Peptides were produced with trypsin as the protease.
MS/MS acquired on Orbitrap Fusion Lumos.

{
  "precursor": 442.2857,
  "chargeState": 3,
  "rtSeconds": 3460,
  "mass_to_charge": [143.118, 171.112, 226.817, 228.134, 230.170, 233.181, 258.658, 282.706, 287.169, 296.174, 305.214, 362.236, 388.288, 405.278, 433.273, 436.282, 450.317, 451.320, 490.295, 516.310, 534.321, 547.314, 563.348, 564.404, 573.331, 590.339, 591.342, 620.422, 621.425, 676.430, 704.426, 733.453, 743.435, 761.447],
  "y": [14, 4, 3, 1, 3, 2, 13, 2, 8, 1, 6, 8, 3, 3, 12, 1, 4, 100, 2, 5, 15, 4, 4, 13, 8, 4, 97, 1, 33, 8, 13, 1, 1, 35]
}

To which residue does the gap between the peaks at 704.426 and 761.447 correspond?
Gap of 57.021 observed, consistent with residue mass 57.021 for glycine (G).

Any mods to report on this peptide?
Yes. Modification list: a TMTpro tag on the N-terminus and a TMTpro tag on K8.

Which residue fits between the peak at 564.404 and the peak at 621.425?
The two peaks differ by 57.021; this matches glycine (G), residue mass 57.021.

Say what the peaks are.
451.320: y1
591.342: b4
761.447: b6
621.425: y3
534.321: b3
143.118: int GL-CO
704.426: b5
564.404: y2
433.273: b2
362.236: b1
573.331: b4-H2O
676.430: a5
305.214: tag ion
516.310: b3-H2O
171.112: int GL
563.348: a4
405.278: a2
282.706: y2^2
436.282: prec-H2O^3
733.453: a6
228.134: int GLG
743.435: b6-H2O

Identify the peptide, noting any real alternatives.
(+304.21)-GATGLGLK(+304.21) (99%)

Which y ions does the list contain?
y1, y2 and y3.

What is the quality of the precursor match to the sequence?
Referenced to the computed m/z of 442.2863, the error is -1.4 ppm.

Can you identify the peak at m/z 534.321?
The peak at m/z 534.321 is assigned to b3, which represents the first 3 residues (GAT), charge 1+.

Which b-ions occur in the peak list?
b1, b2, b3, b4, b5 and b6.